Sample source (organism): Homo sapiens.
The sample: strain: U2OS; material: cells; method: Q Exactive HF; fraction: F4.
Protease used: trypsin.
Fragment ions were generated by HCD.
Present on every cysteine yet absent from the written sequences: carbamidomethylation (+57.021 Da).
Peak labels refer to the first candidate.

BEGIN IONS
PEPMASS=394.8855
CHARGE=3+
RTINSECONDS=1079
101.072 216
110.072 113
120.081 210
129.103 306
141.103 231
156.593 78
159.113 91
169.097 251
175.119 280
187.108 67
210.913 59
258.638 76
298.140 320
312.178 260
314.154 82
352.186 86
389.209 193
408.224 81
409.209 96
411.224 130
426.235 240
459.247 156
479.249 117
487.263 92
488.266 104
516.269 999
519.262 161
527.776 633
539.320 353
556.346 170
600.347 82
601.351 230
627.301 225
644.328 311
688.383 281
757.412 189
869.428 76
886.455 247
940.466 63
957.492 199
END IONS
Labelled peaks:
y1 +R	175.12
y2 +H	312.18
y2(2+)	156.59
y3 +F	459.25
y4 +G	516.27
y4(2+)	258.64
y5 +Q	644.33
y6 +L	757.41
y7 +E	886.46
y8 +A	957.49
y8(2+)	479.25
y9(2+) +P	527.78
y9(3+)	352.19
b4	426.24
b5 +L	539.32
y5-17	627.30
y5-17(2+)	314.15
y7-17	869.43
y8-17	940.47
y9-17(2+)	519.26
b4-18	408.22
b4-17	409.21
precursor-17(3+)	389.21
int(PA-28)	141.10
int(PA)	169.10
int(PAE)	298.14
int(PAEL)	411.22
immonium Q	101.07
immonium H	110.07
immonium F	120.08
Top hit: KPAELQGFHR
Probability: 99%
Error: +3.5 ppm | Intensity explained: 82% | Organism: Homo sapiens | Precursor neutral mass: 1181.635 Da | Stretches of unproven order: none